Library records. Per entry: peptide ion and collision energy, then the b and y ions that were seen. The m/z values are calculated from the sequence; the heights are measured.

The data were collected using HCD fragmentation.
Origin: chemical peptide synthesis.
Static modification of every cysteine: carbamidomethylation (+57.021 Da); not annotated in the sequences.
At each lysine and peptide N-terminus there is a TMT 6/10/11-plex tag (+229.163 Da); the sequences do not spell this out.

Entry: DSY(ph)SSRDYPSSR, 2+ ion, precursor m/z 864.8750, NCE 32
175.119: 14 (y1);
262.151: 4 (y2);
345.197: 31 (b1);
432.229: 2 (b2);
446.236: 19 (y4);
560.729: 3 (b7++);
609.299: 100 (y5);
642.261: 3 (b8++);
675.259: 2 (b3);
692.780: 42 (y11++);
724.326: 10 (y6);
734.303: 2 (b10++);
762.291: 2 (b4);
777.819: 4 (b11++);
880.427: 3 (y7);
1005.424: 6 (b6);
1120.451: 52 (b7);
1283.514: 8 (b8);
1384.553: 10 (y11);
1554.631: 3 (b11)

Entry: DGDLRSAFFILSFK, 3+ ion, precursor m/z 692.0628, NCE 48
345.197: 23 (b1);
376.276: 46 (y1);
393.719: 14 (b5++);
402.219: 10 (b2);
437.235: 5 (b6++);
472.754: 7 (b7++);
517.246: 100 (b3);
523.344: 23 (y2);
546.288: 15 (b8++);
610.376: 38 (y3);
619.822: 21 (b9++);
630.330: 14 (b4);
676.364: 7 (b10++);
723.460: 22 (y4);
732.906: 2 (b11++);
779.471: 5 (y11++);
836.544: 6 (y5);
983.613: 2 (y6);
1091.568: 3 (b8);
1130.681: 1 (y7);
1238.637: 2 (b9);
1351.721: 1 (b10)

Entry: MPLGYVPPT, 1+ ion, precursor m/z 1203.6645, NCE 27
217.118: 1 (y2);
314.171: 9 (y3);
361.211: 6 (b1);
571.348: 3 (b3);
628.369: 4 (b4);
791.432: 34 (b5);
843.461: 3 (y8);
890.501: 100 (b6);
987.553: 5 (b7)

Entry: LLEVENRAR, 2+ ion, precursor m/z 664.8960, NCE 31
175.119: 60 (y1);
246.156: 30 (y2);
343.254: 85 (b1);
402.257: 15 (y3);
456.338: 40 (b2);
516.300: 75 (y4);
542.322: 27 (b7++);
577.840: 28 (b8++);
585.381: 86 (b3);
645.343: 14 (y5);
684.449: 23 (b4);
744.411: 45 (y6);
813.492: 100 (b5);
873.454: 28 (y7);
927.535: 19 (b6);
986.538: 55 (y8)

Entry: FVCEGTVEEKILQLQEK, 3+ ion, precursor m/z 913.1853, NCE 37
376.276: 75 (y1);
377.239: 100 (b1);
476.307: 55 (b2);
505.318: 40 (y2);
633.377: 55 (y3);
636.338: 20 (b3);
729.476: 25 (y8++);
746.461: 55 (y4);
765.380: 25 (b4);
793.998: 20 (y9++);
819.434: 70 (b10++);
822.402: 10 (b5);
858.519: 15 (y10++);
874.520: 40 (y5);
875.976: 45 (b11++);
923.449: 20 (b6);
932.518: 35 (b12++);
987.088: 20 (y13++);
987.604: 65 (y6);
996.547: 35 (b13++);
1022.518: 15 (b7);
1051.609: 5 (y14++);
1053.089: 15 (b14++);
1100.688: 15 (y7);
1117.119: 10 (b15++);
1131.624: 20 (y15++);
1151.560: 15 (b8);
1181.159: 15 (y16++);
1181.640: 25 (b16++);
1280.603: 10 (b9)

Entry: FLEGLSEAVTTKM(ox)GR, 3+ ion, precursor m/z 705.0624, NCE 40
175.119: 40 (y1);
232.140: 30 (y2);
377.239: 91 (b1);
379.176: 2 (y3);
419.244: 2 (y5++);
469.768: 3 (y6++);
490.323: 54 (b2);
519.302: 2 (y7++);
554.821: 5 (y8++);
619.365: 71 (b3);
662.858: 2 (y10++);
676.387: 100 (b4);
736.434: 2 (y4);
747.911: 3 (y12++);
789.471: 67 (b5);
812.432: 2 (y13++);
837.481: 34 (y5);
868.974: 12 (y14++);
876.503: 44 (b6);
938.529: 23 (y6);
941.523: 2 (b13++);
970.034: 4 (b14++);
1005.545: 61 (b7);
1037.598: 3 (y7);
1076.583: 52 (b8);
1108.635: 2 (y8);
1175.651: 21 (b9);
1276.699: 10 (b10);
1324.709: 2 (y10);
1377.746: 3 (b11);
1736.941: 10 (y14)

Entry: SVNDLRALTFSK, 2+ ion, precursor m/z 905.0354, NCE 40
317.202: 49 (b1);
376.276: 64 (y1);
416.271: 18 (b2);
463.308: 28 (y2);
530.314: 14 (b3);
582.869: 89 (y8++);
610.376: 30 (y3);
645.341: 100 (b4);
711.424: 30 (y4);
758.425: 17 (b5);
824.508: 18 (y5);
895.545: 33 (y6);
914.526: 16 (b6);
1051.646: 6 (y7);
1164.730: 42 (y8);
1433.795: 9 (b11)

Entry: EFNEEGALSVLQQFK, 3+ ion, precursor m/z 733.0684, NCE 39
359.213: 13 (b1);
376.276: 83 (y1);
523.344: 100 (y2);
620.324: 28 (b3);
651.403: 59 (y3);
749.367: 43 (b4);
779.461: 53 (y4);
878.409: 31 (b5);
892.545: 37 (y5);
935.431: 76 (b6);
1006.468: 77 (b7);
1119.552: 18 (b8);
1206.584: 12 (b9)

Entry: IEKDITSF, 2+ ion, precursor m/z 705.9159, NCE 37
166.086: 3 (y1);
253.118: 2 (y2);
343.254: 8 (b1);
472.297: 16 (b2);
472.794: 100 (b4++);
529.337: 18 (b5++);
579.860: 20 (b6++);
623.376: 10 (b7++);
939.535: 5 (y6);
944.582: 4 (b4);
1057.666: 1 (b5);
1068.578: 7 (y7)

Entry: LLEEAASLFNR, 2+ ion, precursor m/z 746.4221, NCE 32
175.119: 51 (y1);
289.162: 7 (y2);
343.254: 100 (b1);
436.230: 10 (y3);
456.338: 49 (b2);
549.314: 7 (y4);
585.381: 47 (b3);
636.346: 15 (y5);
707.383: 20 (y6);
714.424: 47 (b4);
778.421: 47 (y7);
785.461: 33 (b5);
856.498: 31 (b6);
907.463: 40 (y8);
943.530: 37 (b7);
1036.506: 48 (y9);
1056.614: 18 (b8);
1149.590: 74 (y10);
1203.682: 14 (b9);
1317.725: 18 (b10)

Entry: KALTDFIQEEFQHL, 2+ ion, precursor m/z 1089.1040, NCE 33
269.161: 100 (y2);
397.219: 10 (y3);
544.288: 18 (y4);
587.428: 28 (b1);
624.392: 16 (b7++);
658.465: 12 (b2);
673.330: 11 (y5);
688.421: 19 (b8++);
752.942: 31 (b9++);
771.549: 11 (b3);
817.464: 69 (b10++);
872.597: 5 (b4);
890.998: 23 (b11++);
930.432: 5 (y7);
955.027: 51 (b12++);
987.624: 42 (b5);
1023.557: 19 (b13++);
1134.692: 14 (b6);
1190.584: 11 (y9);
1247.776: 19 (b7);
1375.835: 11 (b8);
1504.878: 12 (b9);
1633.920: 7 (b10)

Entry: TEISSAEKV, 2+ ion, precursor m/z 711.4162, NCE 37
331.218: 36 (b1);
460.260: 100 (b2);
475.344: 50 (y2);
573.345: 42 (b3);
604.387: 22 (y3);
652.877: 49 (b8++);
660.377: 28 (b4);
675.424: 17 (y4);
747.409: 23 (b5);
762.456: 28 (y5);
818.446: 21 (b6);
849.488: 64 (y6);
947.488: 36 (b7);
962.572: 31 (y7);
1091.615: 25 (y8)

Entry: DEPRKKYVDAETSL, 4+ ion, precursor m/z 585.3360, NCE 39
132.102: 67 (y1);
219.134: 53 (y2);
320.182: 1 (y3);
345.197: 55 (b1);
364.200: 2 (b4++);
474.240: 100 (b2);
481.308: 2 (b6+++);
535.662: 4 (b7+++);
542.829: 1 (b5++);
568.685: 4 (b8+++);
607.028: 80 (b9+++);
622.368: 11 (y12+++);
630.707: 12 (b10+++);
673.721: 40 (b11+++);
707.403: 8 (b12+++);
736.414: 4 (b13+++);
802.990: 1 (b7++);
910.038: 4 (b9++);
945.556: 2 (b10++);
1010.078: 3 (b11++)